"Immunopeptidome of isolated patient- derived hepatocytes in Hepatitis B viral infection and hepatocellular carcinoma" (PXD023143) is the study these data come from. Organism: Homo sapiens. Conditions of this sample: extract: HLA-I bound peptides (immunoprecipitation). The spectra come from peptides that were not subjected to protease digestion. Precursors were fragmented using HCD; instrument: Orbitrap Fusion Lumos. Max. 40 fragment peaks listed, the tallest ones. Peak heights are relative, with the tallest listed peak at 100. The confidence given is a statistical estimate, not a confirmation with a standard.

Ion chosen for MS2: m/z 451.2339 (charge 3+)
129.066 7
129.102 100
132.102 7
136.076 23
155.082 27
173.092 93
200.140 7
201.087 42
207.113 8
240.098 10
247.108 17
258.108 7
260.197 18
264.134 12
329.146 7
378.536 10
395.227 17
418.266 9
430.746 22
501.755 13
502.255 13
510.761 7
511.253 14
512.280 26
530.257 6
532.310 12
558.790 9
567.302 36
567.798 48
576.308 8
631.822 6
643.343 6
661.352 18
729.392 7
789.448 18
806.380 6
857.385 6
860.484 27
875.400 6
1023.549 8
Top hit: AEQYAKENGTKL
Probability correct: 99%
Modified residues: none; Chemical formula: C58H94N16O21; Monoisotopic mass: 1350.6779 Da; Explained intensity: 64%; Bonds covered: 9 of 11; From protein: Ornithine transcarbamylase, mitochondrial (OTC, P00480); Organism: Homo sapiens; Measured neutral mass: 1350.680 Da; Order not shown by the fragments: A1-E2, G9-T10
Marked peaks:
ion	m/z
a2	173.092
y10-NH3^2+	567.798
b2	201.087
y10-H2O^2+	567.302
y8	860.484
y9^2+	512.280
immonium Y	136.076
y8^2+	430.746
y7	789.448
y2	260.197
y6	661.352
y7^2+	395.227
y5	532.310
internal EQ-H2O	240.098
y4	418.266
y10^2+	576.308
y9	1023.549
b3	329.146
y1	132.102
internal EQ	258.108
internal AK	200.140
y11-H2O^2+	631.822
y6-H2O	643.343